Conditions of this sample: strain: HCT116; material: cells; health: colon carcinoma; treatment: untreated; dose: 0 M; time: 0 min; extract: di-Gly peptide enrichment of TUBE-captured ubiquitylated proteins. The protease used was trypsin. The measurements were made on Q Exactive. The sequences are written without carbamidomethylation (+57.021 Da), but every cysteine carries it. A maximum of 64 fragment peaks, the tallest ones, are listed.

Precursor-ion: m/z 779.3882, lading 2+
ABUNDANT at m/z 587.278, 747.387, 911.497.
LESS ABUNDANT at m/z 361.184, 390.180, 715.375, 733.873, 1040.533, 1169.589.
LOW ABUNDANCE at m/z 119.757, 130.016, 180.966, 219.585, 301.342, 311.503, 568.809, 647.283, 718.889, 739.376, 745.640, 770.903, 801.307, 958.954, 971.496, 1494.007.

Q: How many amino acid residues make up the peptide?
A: Residues: 12.

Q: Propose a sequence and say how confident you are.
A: {"M[+15.9949]K[+114.0429]QEPVKPEEGR": 0.99}

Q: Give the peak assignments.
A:
361.184  y3
587.278  y5
715.375  y6
911.497  y8
1040.533  y9
390.180  b2
647.283  b4
971.496  b7
747.387  p-CH4SO++

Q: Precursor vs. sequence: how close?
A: Calculated m/z 779.3881 implies an error of +0.1 ppm.

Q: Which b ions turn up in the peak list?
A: b2, b4 and b7.